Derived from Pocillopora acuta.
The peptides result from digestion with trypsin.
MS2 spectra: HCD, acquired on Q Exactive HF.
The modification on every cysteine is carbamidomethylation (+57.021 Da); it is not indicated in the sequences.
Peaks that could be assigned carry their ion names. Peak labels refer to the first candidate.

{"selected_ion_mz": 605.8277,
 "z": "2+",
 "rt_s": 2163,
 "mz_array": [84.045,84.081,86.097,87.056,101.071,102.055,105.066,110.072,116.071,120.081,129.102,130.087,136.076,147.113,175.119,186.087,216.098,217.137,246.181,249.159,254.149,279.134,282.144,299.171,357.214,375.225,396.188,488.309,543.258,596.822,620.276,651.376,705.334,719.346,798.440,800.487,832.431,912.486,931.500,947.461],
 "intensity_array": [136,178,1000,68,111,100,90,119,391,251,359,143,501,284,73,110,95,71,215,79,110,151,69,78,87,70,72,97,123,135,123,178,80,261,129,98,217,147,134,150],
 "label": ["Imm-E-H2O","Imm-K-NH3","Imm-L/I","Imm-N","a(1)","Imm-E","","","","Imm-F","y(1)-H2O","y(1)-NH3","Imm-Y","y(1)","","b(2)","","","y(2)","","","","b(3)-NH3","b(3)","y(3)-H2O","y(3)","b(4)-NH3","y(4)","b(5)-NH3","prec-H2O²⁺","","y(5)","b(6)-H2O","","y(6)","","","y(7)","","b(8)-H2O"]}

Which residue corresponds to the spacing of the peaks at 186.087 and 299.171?
Peak-to-peak difference 113.084; matches leucine or isoleucine (L/I), residue mass 113.084.

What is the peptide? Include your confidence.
{"QGINFYLEVK": "very strong, 99%"}

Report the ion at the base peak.
It is Imm-L/I at m/z 86.097: the immonium ion of leucine or isoleucine.

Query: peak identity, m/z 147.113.
m/z 147.113 is y(1): the last residue (K), charge 1+.